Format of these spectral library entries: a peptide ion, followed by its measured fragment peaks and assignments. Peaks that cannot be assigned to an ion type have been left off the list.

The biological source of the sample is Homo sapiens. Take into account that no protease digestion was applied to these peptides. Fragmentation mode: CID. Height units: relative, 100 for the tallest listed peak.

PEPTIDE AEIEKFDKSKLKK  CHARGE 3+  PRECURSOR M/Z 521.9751
201.08 7 b_2
357.26 15 y_6-H2O^2+
357.75 7 y_6-NH3^2+
366.26 12 y_6^2+
455.28 7 y_11^3+
455.61 9 y_11^3+ iso1
498.29 6 y_12^3+
515.97 100 precursor-H2O^3+
552.35 7 y_9-H2O^2+
561.35 12 y_9^2+
603.42 9 y_5
616.87 10 y_10-H2O^2+
617.37 10 y_10-NH3^2+
625.87 22 y_10^2+
645.36 12 b_11^2+
673.42 32 y_11-H2O^2+
682.42 55 y_11^2+
682.92 59 y_11^2+ iso1
709.41 46 b_12^2+
746.93 9 y_12^2+
833.41 15 b_7
Confidence: 99%

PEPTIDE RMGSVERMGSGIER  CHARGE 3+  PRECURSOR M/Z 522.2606
408.71 29 b_7^2+
453.23 53 y_8^2+
516.25 28 precursor-H2O^3+
516.58 50 precursor-NH3^3+
574.77 20 b_11^2+
631.31 24 b_12^2+
639.31 27 y_12^2+
660.32 22 b_6
687.31 10 b_13-NH3^2+
695.83 100 b_13^2+
704.83 48 y_13^2+
749.36 20 y_7
Confidence: 99%